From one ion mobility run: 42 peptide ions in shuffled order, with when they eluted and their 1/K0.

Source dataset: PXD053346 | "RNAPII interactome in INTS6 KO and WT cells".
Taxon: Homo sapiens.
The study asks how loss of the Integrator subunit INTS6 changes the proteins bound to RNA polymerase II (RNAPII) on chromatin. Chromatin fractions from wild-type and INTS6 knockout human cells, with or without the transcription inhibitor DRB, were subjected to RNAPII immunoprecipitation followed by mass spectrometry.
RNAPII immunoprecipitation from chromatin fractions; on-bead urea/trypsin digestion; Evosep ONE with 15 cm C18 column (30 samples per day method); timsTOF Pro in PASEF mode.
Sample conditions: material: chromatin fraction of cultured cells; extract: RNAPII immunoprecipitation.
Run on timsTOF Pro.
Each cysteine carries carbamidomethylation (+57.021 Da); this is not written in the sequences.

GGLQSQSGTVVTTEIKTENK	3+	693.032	17.0	0.920
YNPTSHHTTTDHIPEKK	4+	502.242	6.5	0.776
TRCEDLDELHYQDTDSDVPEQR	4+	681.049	18.0	0.891
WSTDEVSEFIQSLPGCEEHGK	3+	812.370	38.3	0.951
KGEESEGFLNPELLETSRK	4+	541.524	25.7	0.827
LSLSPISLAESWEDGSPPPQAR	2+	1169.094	41.6	1.236
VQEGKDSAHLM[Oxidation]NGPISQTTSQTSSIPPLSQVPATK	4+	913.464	22.8	0.951
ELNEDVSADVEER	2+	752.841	17.8	0.972
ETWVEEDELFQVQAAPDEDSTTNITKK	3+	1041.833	31.5	1.028
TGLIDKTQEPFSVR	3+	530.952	22.4	0.776
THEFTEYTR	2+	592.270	11.8	0.874
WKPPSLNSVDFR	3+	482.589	27.5	0.788
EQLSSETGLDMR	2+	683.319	19.0	0.939
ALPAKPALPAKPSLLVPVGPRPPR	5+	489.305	25.5	0.882
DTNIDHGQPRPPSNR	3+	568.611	8.4	0.800
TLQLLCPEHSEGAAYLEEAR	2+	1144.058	28.4	1.211
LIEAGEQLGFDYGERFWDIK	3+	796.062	38.3	0.899
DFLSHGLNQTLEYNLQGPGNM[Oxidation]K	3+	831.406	31.7	0.944
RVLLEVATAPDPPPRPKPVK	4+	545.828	17.7	0.814
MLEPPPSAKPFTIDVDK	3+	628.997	27.0	0.830
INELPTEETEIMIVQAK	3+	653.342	32.5	0.882
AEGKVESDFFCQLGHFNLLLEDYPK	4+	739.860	42.3	0.935
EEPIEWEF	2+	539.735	39.9	0.820
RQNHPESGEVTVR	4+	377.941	6.3	0.711
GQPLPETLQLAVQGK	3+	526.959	30.9	0.759
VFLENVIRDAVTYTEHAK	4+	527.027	40.0	0.816
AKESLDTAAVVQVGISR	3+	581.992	23.1	0.873
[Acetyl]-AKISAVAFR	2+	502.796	24.7	0.814
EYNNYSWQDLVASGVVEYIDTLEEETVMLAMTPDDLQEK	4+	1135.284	43.1	1.246
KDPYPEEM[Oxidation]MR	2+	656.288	11.8	0.904
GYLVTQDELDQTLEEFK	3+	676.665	40.7	0.875
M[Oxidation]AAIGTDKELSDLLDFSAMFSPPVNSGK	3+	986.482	42.8	1.186
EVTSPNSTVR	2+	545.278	8.4	0.811
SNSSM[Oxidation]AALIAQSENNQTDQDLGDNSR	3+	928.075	19.8	0.978
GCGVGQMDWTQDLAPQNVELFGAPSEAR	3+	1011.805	40.7	1.025
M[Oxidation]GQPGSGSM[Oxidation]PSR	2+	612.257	4.8	0.834
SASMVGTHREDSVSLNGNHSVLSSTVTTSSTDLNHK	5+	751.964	18.7	0.972
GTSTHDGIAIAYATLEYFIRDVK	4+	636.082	40.4	0.874
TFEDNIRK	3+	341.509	10.7	0.663
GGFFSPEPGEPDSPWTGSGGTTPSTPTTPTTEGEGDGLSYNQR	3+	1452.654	33.3	1.160
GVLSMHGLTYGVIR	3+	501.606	28.7	0.782
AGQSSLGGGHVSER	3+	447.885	7.2	0.726